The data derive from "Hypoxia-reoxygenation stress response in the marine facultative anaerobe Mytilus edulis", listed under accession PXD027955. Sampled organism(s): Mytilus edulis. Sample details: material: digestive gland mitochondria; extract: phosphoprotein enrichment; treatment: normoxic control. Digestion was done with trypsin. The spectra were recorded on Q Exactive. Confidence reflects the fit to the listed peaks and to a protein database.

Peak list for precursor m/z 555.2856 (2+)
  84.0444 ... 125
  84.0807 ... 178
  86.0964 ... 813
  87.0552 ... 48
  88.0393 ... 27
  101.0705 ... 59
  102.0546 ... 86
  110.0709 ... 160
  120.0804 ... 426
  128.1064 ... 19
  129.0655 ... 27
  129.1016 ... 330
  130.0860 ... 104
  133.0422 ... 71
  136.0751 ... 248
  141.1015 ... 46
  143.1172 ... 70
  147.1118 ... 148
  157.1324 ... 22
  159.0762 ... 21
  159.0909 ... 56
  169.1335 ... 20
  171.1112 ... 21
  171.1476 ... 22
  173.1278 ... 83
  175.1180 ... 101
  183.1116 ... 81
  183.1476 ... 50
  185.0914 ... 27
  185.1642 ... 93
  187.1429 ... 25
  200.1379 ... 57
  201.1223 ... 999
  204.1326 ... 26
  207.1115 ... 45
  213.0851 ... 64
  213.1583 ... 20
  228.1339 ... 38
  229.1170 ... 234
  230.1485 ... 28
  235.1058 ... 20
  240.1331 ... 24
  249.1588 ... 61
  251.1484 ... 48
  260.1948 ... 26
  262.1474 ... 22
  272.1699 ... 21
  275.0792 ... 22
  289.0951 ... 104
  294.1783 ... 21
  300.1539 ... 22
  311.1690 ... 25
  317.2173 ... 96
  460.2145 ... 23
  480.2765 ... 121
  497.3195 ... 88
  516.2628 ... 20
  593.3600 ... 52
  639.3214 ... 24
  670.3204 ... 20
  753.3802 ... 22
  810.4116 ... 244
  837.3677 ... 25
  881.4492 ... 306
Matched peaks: 84.0807 -> imm K-NH3, 86.0964 -> imm L/I, 88.0393 -> a1, 101.0705 -> AG-CO internal, 129.0655 -> AG internal, 129.1016 -> y1-H2O, 130.0860 -> y1-NH3, 133.0422 -> imm C(cam), 136.0751 -> imm Y, 143.1172 -> GL-CO internal, 147.1118 -> y1, 171.1112 -> GL internal, 201.1223 -> a2, 229.1170 -> b2, 260.1948 -> y2, 289.0951 -> AGC[+57.0215] internal, 300.1539 -> b3, 317.2173 -> y3, 480.2765 -> y4, 593.3600 -> y5, 810.4116 -> y7, 881.4492 -> y8
Putative peptide: DLAGC[+57.0215]IYGLK
Confidence: 0.99
Modified residues: carbamidomethylation on C5 | Theoretical neutral mass: 1108.5587 Da | Precursor error: -1.8 ppm | Share of listed intensity explained: 65% | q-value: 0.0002 | Source protein: Isocitrate dehydrogenase [NADP] (MEDL_67662, A0A8S3VHW6) | Species: Mytilus edulis | Precursor neutral mass: 1108.557 Da